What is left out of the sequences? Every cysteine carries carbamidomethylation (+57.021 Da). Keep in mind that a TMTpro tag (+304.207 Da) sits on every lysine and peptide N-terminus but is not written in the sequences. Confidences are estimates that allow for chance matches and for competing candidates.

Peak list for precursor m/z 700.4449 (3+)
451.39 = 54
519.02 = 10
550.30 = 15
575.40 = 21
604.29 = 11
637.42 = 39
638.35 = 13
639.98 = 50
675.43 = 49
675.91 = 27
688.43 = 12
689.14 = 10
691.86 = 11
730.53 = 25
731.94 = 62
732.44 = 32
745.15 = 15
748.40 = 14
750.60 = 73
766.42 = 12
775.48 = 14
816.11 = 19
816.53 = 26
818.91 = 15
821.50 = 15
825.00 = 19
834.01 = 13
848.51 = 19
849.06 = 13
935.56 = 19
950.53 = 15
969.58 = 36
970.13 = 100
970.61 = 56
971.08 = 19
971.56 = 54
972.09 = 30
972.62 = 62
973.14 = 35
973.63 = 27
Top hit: VAEKLEALSVK - almost certain
PTMs: only the fixed ones
Molecular formula: C77[13C]21H170N16[15N]6O26
Explained intensity: 44%
Backbone bonds with an ion: 9 of 10
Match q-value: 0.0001
Protein match: Ran-specific GTPase-activating protein (RANBP1, P43487)
Organism: Homo sapiens
Precursor neutral mass: 2098.313 Da
Stretches of unproven order: A2-E3
Marked peaks: y1 = 451.39; b4++ = 519.02; y2 = 550.30; b5++ = 575.40; b3 = 604.29; y3 = 637.42; y3 isotope = 638.35; b6++ = 639.98; b7++ = 675.43; b8++ = 731.94; y8++ = 748.40; y4 = 750.60; b9++ = 775.48; b10-H2O++ = 816.11; y5 = 821.50; b10++ = 825.00; y10++ = 848.51; y6 = 950.53

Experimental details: Sample: Homo sapiens. Conditions of this sample: material: cultured cells; mixed conditions: mesothelioma patient-derived cell lines 7T, 8T, 13T and healthy primary control cells. Digestion of the proteins employed trypsin. Spectra were acquired by CID fragmentation; the instrument was Orbitrap Fusion Lumos. Low-resolution MS/MS; allow 0.5 m/z on fragment masses.